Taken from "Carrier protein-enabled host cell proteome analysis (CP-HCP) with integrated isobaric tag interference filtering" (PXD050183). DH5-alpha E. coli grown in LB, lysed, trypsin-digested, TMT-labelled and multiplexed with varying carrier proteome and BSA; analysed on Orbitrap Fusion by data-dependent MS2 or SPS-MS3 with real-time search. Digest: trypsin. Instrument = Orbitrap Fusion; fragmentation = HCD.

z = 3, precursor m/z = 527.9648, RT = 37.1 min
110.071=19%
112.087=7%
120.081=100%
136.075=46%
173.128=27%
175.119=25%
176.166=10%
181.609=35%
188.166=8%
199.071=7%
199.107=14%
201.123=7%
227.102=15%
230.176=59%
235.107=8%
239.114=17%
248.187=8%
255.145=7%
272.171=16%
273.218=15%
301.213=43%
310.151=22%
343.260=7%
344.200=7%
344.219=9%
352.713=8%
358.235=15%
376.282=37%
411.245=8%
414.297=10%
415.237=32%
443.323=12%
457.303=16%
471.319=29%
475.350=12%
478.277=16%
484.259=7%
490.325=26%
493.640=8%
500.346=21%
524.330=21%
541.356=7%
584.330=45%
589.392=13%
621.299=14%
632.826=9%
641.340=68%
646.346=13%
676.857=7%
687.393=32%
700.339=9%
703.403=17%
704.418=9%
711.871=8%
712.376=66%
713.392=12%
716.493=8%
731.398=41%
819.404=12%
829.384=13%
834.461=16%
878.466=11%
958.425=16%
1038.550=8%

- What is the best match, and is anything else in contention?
  [TMT6plex]-APEGFFYLRPR
Chance of being right: 99%

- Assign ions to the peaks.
  R-NH3 immonium at 112.087 | F immonium at 120.081 | Y immonium at 136.075 | y(1) at 175.119 | internal PE-CO at 199.107 | internal PE at 227.102 | y(2)-NH3 at 255.145 | y(2) at 272.171 | y(5)-NH3²⁺ at 344.200 | y(5)²⁺ at 352.713 | y(3)-NH3 at 411.245 | y(4)-NH3 at 524.330 | y(4) at 541.356 | b(4) at 584.330 | y(10)-NH3²⁺ at 632.826 | y(10)²⁺ at 641.340 | y(5)-NH3 at 687.393 | y(5) at 704.418 | b(5) at 731.398 | y(6)-NH3 at 834.461 | b(6) at 878.466 | y(8)-NH3 at 1038.550

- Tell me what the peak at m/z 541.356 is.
  m/z 541.356 corresponds to y(4), i.e. the last 4 residues (LRPR), charge 1+.

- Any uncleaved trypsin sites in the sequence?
  There are none.

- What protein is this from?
  Chromosome partition protein MukE (mukE, Q8XDG1), residues 59 to 69.